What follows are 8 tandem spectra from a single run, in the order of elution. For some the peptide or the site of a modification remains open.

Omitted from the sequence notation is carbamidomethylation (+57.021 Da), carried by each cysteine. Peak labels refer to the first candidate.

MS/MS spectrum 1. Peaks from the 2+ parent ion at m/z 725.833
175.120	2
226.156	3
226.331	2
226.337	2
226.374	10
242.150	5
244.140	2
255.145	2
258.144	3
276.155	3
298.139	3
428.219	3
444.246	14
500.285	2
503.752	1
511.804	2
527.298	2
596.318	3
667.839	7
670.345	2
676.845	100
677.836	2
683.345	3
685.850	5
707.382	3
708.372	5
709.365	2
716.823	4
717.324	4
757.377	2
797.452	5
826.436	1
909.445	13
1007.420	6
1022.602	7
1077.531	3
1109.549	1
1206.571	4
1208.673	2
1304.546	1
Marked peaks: y(2) +EK at 276.155 | y(4) +PA at 444.246 | y(6) +PE at 670.345 | y(7) +S at 757.377 | b(2) +RS at 244.140 | b(4) +PS at 428.219 | b(5) +V at 527.298 | b(9) at 1007.420 | b(12) +PAE at 1304.546 | y(2)-H2O at 258.144 | y(11)-H3PO4 at 1109.549 | b(6)-H3PO4 at 596.318 | b(7)-H3PO4 at 683.345 | b(9)-H3PO4 at 909.445 | b(10)-H3PO4++ at 503.752 | b(11)-H3PO4 at 1077.531 | b(12)-H3PO4 at 1206.571 | p-H3PO4++ at 676.845 | p-H2O++ at 716.823 | p-NH3++ at 717.324 | internal EPA at 298.139
Likeliest peptide: RSPSVS(ph)SPEPAEK
Est. probability: 85%
Other candidates: RSPSVSS(ph)PEPAEK (15%)
The peaks do not settle the modification site.
Backbone bonds with an ion: 8 of 12

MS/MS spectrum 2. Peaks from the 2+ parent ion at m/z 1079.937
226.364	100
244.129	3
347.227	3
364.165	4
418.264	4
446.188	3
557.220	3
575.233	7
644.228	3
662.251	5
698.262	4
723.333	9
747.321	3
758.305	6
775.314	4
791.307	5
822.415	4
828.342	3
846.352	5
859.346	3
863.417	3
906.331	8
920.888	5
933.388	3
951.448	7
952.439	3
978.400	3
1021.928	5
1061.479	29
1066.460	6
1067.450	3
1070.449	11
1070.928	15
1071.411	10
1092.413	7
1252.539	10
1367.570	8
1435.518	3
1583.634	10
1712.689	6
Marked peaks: y(3) +TVK at 347.227 | y(6) +SCE at 723.333 | y(7) +V at 822.415 | y(8) +E at 951.448 | y(9) +D at 1066.460 | y(11) +GE at 1252.539 | y(12) +D at 1367.570 | y(14) +SE at 1583.634 | y(15) +E at 1712.689 | y(16)++ +K at 920.888 | y(17)++ +D at 978.400 | y(18)++ +S at 1021.928 | b(4) at 446.188 | b(5) +E at 575.233 | b(6) +S at 662.251 | b(7) +E at 791.307 | b(8) +D at 906.331 | b(10) +GE at 1092.413 | b(13) +DEV at 1435.518 | b(5)-H2O at 557.220 | p-H2O++ at 1070.449 | p-NH3++ at 1070.928 | internal DK at 244.129
Likeliest peptide: DSDKESEDGEDEVSCETVK isolated at M+1
Est. probability: 99%
Backbone bonds with an ion: 13 of 18

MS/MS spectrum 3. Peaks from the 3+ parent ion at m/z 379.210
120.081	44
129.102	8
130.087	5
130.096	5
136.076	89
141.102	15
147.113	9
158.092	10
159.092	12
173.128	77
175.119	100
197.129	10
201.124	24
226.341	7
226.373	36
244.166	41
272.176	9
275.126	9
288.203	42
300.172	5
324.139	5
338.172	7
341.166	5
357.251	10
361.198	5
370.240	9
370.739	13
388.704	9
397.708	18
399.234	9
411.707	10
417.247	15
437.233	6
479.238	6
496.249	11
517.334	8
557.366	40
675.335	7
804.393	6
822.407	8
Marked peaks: y(1) +R at 175.119 | b(3) +REL at 399.234 | b(5) +FE at 675.335 | b(5)++ at 338.172 | b(6) +E at 804.393 | y(1)-NH3 at 158.092 | F immonium at 120.081
Likeliest peptide: RELFEERR isolated at M+1
Est. probability: 85%
Other candidates: something else (15%)
Backbone bonds with an ion: 4 of 7

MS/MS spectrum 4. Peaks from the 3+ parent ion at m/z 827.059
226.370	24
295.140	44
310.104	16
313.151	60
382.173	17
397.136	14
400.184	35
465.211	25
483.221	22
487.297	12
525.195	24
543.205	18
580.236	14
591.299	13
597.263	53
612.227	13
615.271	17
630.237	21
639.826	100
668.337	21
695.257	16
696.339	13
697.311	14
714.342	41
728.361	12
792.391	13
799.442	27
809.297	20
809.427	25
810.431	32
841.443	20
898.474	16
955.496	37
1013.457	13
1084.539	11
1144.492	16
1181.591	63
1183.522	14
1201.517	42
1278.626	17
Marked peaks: y(4) at 487.297 | y(8) at 898.474 | y(9) +G at 955.496 | y(10) +E at 1084.539 | y(11) +P at 1181.591 | y(11)++ at 591.299 | y(12)++ +P at 639.826 | y(13)++ +G at 668.337 | b(10) at 1013.457 | b(11) +M at 1144.492 | b(12) +G at 1201.517
Likeliest peptide: TIHTASETN(deam)GMGPPEGGPQEAQLR
Est. probability: 75%
Other candidates: something else (25%)

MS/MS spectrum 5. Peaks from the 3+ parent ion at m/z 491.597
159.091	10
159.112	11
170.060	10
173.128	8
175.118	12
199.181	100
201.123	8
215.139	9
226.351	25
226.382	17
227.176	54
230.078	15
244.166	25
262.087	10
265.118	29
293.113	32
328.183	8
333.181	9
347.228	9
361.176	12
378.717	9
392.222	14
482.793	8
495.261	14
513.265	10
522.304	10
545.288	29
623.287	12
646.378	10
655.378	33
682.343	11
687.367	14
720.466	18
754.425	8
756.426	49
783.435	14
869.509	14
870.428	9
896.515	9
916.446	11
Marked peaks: y(3) +TVK at 347.228 | y(6) +EGL at 646.378 | y(7) +H at 783.435 | y(7)++ at 392.222 | y(8) +L at 896.515 | y(9)++ +F at 522.304
Likeliest peptide: SN(deam)NIFLHEGLTVK
Est. probability: 50%
Other candidates: SNN(deam)IFLHEGLTVK (40%); something else (10%)
The peaks do not settle the modification site.

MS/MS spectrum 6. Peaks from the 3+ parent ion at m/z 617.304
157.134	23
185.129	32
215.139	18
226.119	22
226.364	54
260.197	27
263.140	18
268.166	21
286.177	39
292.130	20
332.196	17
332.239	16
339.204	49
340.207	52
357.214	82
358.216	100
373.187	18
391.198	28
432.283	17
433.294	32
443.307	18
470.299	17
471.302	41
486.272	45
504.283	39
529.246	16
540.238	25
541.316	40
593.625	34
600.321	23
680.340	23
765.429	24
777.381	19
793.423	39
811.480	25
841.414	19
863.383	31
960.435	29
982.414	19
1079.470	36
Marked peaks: no assignments
Likeliest peptide: unidentified

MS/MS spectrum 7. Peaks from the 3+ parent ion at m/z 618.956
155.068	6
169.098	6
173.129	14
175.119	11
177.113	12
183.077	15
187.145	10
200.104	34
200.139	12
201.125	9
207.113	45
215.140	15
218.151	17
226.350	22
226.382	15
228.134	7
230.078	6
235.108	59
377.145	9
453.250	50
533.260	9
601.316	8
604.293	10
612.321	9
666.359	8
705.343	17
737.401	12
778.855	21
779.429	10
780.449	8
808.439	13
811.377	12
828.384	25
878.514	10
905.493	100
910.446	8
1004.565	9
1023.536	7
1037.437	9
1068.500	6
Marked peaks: y(2) +AK at 218.151 | y(5) +AED at 533.260 | y(6) +A at 604.293 | y(7) +T at 705.343 | y(14)++ at 778.855 | y(15)++ +V at 828.384 | b(2) +AQ at 200.104 | b(9) at 1037.437 | y(2)-H2O at 200.139 | y(2)-NH3 at 201.125 | b(2)-NH3 at 183.077
Likeliest peptide: AQVTELEDELTAAEDAK, carrying a sodium ion in place of a proton (+21.982 Da) at an undetermined site
Est. probability: 40%
Other candidates: something else (60%)

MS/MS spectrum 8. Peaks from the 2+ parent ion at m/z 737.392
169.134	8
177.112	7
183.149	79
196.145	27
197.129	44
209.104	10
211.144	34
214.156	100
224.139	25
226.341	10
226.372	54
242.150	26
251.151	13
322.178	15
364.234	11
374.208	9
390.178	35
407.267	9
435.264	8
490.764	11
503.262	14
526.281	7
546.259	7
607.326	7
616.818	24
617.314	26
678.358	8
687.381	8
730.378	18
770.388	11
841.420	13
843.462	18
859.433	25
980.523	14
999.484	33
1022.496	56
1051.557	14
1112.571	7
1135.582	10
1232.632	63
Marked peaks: y(3) +HAY at 390.178 | y(4) +I at 503.262 | y(6) +AI at 687.381 | y(8) +GD at 859.433 | y(9) +Y at 1022.496 | y(10) +I at 1135.582 | y(11) +P at 1232.632 | y(11)++ at 616.818 | b(2) +QL at 242.150 | b(2)-H2O at 224.139 | b(3)-NH3 at 322.178 | b(4)-NH3 at 435.264 | a(2) at 214.156 | internal LP-CO at 183.149 | internal HA at 209.104 | internal LP at 211.144 | internal IH at 251.151 | internal IIH at 364.234 | internal PIY at 374.208 | internal PIYGD at 546.259
Likeliest peptide: QLPIYGDAIIHAY
Est. probability: 99%
Backbone bonds with an ion: 7 of 12

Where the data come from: Organism: Homo sapiens. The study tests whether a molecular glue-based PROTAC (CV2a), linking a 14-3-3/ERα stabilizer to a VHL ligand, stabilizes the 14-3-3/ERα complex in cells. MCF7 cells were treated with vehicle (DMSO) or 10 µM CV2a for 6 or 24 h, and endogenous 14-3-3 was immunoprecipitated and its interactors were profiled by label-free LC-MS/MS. Sample details: strain: MCF7; material: cells; extract: pan-14-3-3 immunoprecipitation. Peptides were generated by digestion with trypsin. Note that the data were acquired on Orbitrap Exploris 480 with HCD fragmentation.